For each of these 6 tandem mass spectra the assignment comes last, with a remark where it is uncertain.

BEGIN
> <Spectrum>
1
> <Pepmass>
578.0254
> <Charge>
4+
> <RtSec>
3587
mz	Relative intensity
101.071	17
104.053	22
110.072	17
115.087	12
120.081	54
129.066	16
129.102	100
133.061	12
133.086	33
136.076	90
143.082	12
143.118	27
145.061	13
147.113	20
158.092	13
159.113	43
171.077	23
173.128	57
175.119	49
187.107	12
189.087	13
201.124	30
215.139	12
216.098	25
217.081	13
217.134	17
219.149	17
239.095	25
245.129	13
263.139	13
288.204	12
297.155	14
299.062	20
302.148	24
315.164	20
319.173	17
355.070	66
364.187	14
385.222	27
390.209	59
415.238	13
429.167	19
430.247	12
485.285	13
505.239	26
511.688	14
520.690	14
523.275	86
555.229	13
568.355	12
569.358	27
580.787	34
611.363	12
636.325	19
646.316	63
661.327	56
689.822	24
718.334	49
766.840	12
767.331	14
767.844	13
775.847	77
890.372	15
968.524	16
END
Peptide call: TDKPFGIN[Deamidated]GSMDLRDGVDASGR (prob. 0.90)
Peak identities:
  175.119 y1
  319.173 y3
  390.209 y4
  505.239 y5
  661.327 y7
  523.275 y10^2
  580.787 y11^2
  689.822 y13^2
  718.334 y14^2
  775.847 y15^2
  217.081 b2
  646.316 b6
  158.092 y1-NH3
  302.148 y3-NH3
  766.840 y15-H2O^2
  767.331 y15-NH3^2
  189.087 a2
  145.061 int. GS
  216.098 int. ASG
  217.134 int. PF-CO
  245.129 int. PF
  385.222 int. DLR
  415.238 int. PFGI
  430.247 int. KPFG
  104.053 Imm-M
  120.081 Imm-F

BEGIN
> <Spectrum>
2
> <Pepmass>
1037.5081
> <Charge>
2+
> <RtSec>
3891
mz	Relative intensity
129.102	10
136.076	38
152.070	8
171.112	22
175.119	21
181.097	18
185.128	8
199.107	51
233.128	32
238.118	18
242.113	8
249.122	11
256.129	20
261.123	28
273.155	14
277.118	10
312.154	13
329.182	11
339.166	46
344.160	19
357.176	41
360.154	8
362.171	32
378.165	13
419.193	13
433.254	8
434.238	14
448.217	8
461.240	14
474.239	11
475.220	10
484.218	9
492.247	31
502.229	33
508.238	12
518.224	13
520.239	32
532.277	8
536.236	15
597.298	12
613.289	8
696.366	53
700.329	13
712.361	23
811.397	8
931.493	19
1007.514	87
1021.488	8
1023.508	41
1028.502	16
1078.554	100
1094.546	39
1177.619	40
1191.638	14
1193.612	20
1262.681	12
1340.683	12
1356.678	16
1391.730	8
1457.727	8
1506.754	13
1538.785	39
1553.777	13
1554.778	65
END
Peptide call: YPTGTPTYVAP[Oxidation]VDVYSTAR (prob. 0.65); or other (prob. 0.35)
Peak identities:
  175.119 y1
  434.238 y4
  597.298 y5
  696.366 y6
  811.397 y7
  1023.508 y9
  1094.546 y10
  1193.612 y11
  1356.678 y12
  1457.727 y13
  1554.778 y14
  261.123 b2
  362.171 b3
  419.193 b4
  520.239 b5
  344.160 b3-H2O
  502.229 b5-H2O
  700.329 b7-H2O
  233.128 a2
  492.247 a5
  1028.502 precursor-H2O^2
  238.118 int. PTG-H2O
  256.129 int. PTG
  357.176 int. PTGT
  378.165 int. DVY
  461.240 int. PTYV
  532.277 int. PTYVA
  136.076 Imm-Y

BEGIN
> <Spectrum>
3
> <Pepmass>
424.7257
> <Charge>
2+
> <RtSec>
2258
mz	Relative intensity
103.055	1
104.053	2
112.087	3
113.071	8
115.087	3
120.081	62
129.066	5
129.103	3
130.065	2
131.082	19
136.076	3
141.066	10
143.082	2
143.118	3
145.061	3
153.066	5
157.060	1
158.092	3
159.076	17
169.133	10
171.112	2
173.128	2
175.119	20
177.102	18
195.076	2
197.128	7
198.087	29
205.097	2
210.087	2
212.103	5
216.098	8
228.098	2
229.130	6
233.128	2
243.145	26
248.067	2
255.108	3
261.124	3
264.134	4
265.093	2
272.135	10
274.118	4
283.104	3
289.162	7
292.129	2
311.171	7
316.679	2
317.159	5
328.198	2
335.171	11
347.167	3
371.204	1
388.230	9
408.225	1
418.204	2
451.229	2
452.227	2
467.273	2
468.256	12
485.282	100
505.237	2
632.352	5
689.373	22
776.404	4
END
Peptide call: TGGNTKNR with an M+1 precursor (prob. 0.90)
Peak identities:
  175.119 y1
  289.162 y2
  632.352 y5
  316.679 y5^2
  689.373 y6
  159.076 b2
  216.098 b3
  158.092 y1-NH3
  272.135 y2-NH3
  141.066 b2-H2O
  198.087 b3-H2O
  131.082 a2
  112.087 Imm-R-NH3

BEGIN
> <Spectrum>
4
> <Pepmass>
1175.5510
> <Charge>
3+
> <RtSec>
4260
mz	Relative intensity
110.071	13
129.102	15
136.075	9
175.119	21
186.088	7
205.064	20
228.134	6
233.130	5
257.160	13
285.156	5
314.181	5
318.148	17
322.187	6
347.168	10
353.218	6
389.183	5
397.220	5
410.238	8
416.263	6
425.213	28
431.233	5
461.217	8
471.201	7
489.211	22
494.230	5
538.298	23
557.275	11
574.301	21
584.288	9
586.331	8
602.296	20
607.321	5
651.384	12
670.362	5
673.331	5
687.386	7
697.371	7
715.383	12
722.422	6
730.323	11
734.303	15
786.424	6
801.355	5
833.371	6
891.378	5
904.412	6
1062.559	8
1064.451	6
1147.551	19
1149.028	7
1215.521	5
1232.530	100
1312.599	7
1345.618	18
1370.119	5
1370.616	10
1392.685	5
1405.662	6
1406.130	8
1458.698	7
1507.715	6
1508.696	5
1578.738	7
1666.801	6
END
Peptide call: AGGVGM[Oxidation]ILANGASN[Deamidated]GEGLVGDAHLIPAC[Carbamidomethyl]AVGSNEGDR with an M+1 precursor (prob. 0.85); or other (prob. 0.15)
Peak identities:
  175.119 y1
  347.168 y3
  734.303 y7
  833.371 y8
  904.412 y9
  1064.451 y10
  1232.530 y12
  1345.618 y13
  1458.698 y14
  1666.801 y16
  1147.551 y23^2
  1312.599 y27^2
  186.088 b3
  285.156 b4
  489.211 b6
  602.296 b7
  715.383 b8
  786.424 b9
  1215.521 y12-NH3
  1578.738 y15-NH3
  425.213 b6-CH4SO
  471.201 b6-H2O
  538.298 b7-CH4SO
  584.288 b7-H2O
  651.384 b8-CH4SO
  697.371 b8-H2O
  722.422 b9-CH4SO
  257.160 a4
  461.217 a6
  574.301 a7
  687.386 a8
  205.064 int. GM[Oxidation]
  228.134 int. AVG
  318.148 int. GM[Oxidation]I
  322.187 int. AHL
  431.233 int. GM[Oxidation]IL
  110.071 Imm-H

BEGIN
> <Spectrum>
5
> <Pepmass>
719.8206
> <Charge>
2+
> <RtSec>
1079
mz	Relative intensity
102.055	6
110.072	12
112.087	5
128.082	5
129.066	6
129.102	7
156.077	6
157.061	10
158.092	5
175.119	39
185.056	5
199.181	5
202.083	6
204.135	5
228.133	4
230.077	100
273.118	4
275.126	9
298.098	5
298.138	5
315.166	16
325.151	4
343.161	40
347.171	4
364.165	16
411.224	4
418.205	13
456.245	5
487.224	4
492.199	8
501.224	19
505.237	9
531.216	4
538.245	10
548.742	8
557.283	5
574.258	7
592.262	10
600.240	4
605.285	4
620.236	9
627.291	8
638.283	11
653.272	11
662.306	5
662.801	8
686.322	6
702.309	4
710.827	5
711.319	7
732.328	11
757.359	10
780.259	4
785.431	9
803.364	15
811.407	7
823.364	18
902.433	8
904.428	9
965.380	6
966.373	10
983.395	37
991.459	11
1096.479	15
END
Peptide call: N[Deamidated]NLIC[Carbamidomethyl]GQHHC[Carbamidomethyl]GK (prob. 0.60); or NN[Deamidated]LIC[Carbamidomethyl]GQHHC[Carbamidomethyl]GK (prob. 0.40)
Peak identities, taking the likeliest candidate:
  204.135 y2
  364.165 y3
  501.224 y4
  638.283 y5
  823.364 y7
  983.395 y8
  492.199 y8^2
  1096.479 y9
  548.742 y9^2
  605.285 y10^2
  662.306 y11^2
  230.077 b2
  343.161 b3
  456.245 b4
  538.245 b9^2
  129.102 y1-H2O
  966.373 y8-NH3
  325.151 b3-H2O
  202.083 a2
  315.166 a3
  228.133 int. NL
  275.126 int. HH
  298.098 int. HC[Carbamidomethyl]
  110.072 Imm-H

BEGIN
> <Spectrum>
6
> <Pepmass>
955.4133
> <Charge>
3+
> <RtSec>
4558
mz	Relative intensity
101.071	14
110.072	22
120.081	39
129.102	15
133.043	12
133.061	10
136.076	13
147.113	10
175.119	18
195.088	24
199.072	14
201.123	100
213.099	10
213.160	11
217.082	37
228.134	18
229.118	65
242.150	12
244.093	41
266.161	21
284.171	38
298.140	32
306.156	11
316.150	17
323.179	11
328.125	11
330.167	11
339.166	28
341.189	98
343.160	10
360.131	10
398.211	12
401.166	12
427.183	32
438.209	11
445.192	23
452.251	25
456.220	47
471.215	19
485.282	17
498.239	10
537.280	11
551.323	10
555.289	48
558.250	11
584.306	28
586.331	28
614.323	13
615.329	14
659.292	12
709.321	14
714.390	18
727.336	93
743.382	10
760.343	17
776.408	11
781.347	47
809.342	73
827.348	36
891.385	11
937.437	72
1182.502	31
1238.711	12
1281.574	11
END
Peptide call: DLSELDC[Carbamidomethyl]AQC[Carbamidomethyl]FATAVGSFMTTC[Carbamidomethyl]HNK with an M+1 precursor (prob. 0.98)
Peak identities:
  147.113 y1
  398.211 y3
  558.250 y4
  659.292 y5
  760.343 y6
  891.385 y7
  1182.502 y10
  1281.574 y11
  727.336 y13^2
  229.118 b2
  316.150 b3
  445.192 b4
  129.102 y1-H2O
  298.140 b3-H2O
  427.183 b4-H2O
  201.123 a2
  228.134 int. AVG
  330.167 int. LSE
  360.131 int. C[Carbamidomethyl]AQ
  101.071 Imm-Q
  110.072 Imm-H
  120.081 Imm-F
  133.043 Imm-C(cam)

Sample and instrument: Taxonomy: Arabidopsis thaliana. The study aims to identify proteins that interact with the receptor-like kinase FERONIA in Arabidopsis thaliana. Proteins were immunoprecipitated from FER-GFP transgenic plants and compared with a GFP control pull-down by mass spectrometry. Enzyme used for proteolysis: trypsin. Acquisition: HCD on Q Exactive HF-X.